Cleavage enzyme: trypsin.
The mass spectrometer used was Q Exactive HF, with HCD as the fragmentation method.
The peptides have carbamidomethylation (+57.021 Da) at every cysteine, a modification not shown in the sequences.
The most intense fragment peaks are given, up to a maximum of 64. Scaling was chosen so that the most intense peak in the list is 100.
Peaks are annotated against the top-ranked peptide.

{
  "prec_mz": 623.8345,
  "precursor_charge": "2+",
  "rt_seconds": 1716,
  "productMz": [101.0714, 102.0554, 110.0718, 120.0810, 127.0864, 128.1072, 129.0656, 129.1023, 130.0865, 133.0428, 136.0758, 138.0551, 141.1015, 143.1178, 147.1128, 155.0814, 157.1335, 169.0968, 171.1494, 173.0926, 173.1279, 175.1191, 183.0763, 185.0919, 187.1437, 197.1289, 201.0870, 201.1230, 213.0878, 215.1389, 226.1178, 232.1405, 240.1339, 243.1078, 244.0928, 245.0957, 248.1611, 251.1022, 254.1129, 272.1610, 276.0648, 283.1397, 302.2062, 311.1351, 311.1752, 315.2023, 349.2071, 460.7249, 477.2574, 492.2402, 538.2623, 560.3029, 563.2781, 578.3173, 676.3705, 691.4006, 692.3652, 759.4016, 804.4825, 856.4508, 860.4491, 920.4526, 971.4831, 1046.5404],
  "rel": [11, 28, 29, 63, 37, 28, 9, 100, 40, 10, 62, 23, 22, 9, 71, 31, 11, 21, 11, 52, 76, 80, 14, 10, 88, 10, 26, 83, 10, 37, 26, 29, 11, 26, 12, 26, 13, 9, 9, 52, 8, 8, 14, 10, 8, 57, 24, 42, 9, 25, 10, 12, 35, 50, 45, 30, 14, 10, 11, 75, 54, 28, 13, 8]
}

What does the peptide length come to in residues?
The peptide is 12 residues long.

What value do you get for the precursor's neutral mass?
1245.654 Da, obtained as 2 × (m/z − 1.00728).

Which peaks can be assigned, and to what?
y_1 147.1128
y_2 248.1611
y_3 349.2071
y_5 578.3173
y_6 691.4006
y_7 804.4825
b_2 201.0870
y_1-H2O 129.1023
y_1-NH3 130.0865
y_5-H2O 560.3029
b_2-H2O 183.0763
b_3-H2O 254.1129
b_4-H2O 311.1351
b_6-H2O 538.2623
a_1 102.0554
a_2 173.0926
int(AGN) 243.1078
imm. Q 101.0714

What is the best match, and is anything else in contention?
- EAAGNLLTQTTK - very strong, 99%

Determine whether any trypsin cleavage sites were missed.
None present.

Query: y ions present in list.
y1, y2, y3, y5, y6 and y7.

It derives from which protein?
Ubiquitin carboxyl-terminal hydrolase (PHATRDRAFT_18008, B7FRR1), residues 381 to 392.